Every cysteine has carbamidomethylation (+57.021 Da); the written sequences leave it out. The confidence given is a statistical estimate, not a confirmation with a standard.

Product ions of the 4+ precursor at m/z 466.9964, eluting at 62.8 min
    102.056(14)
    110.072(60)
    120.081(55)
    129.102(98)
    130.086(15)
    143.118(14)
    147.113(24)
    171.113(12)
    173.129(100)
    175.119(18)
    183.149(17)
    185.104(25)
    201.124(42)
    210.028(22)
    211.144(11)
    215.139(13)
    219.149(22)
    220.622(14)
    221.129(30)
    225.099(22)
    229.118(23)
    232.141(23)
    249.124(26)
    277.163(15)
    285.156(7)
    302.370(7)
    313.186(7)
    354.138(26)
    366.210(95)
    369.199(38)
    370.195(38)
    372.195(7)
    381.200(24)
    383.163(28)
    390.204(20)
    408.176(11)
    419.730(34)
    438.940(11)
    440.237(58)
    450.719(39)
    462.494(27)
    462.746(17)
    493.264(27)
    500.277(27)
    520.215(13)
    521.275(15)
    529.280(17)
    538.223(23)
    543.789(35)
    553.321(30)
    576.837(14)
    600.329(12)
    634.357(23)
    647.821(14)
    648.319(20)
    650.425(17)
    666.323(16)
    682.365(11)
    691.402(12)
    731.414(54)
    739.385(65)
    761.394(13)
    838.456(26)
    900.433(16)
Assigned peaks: {"175.12": "y1 +R", "232.14": "y2 +G", "369.20": "y3 +H", "185.10": "y3 2+", "440.24": "y4 +A", "220.62": "y4 2+", "553.32": "y5 +L", "277.16": "y5 2+", "682.37": "y6 +E", "739.39": "y7 +G", "370.20": "y7 2+", "838.46": "y8 +V", "419.73": "y8 2+", "493.26": "y9 2+ +F", "543.79": "y10 2+ +T", "600.33": "y11 2+ +L", "225.10": "b2 +HS", "354.14": "b3 +E", "538.22": "b5 +PS", "666.32": "b6 +K", "390.20": "b7 2+ +L", "520.22": "b5-H2O", "648.32": "b6-H2O", "761.39": "b7-H2O", "381.20": "b7-H2O 2+", "647.82": "b12-H2O 2+", "462.49": "p-H2O 4+", "462.75": "p-NH3 4+", "215.14": "internal LT", "221.13": "internal TF-CO", "249.12": "internal TF", "313.19": "internal PSK", "102.06": "imm E", "110.07": "imm H", "120.08": "imm F"}
Best match: HSEPSKLTFVGELAHGR
Certainty: 99%
Modified residues: none
Formula: C82H129N25O25
Calculated monoisotopic mass: 1863.9591 Da
From protein: Endoplasmic reticulum mannosyl-oligosaccharide 1,2-alpha-mannosidase (MAN1B1, Q9UKM7)
Protein positions: 501-517

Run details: Species sampled: Homo sapiens. The proteins underwent trypsin digestion. For these spectra the fragmentation method was HCD.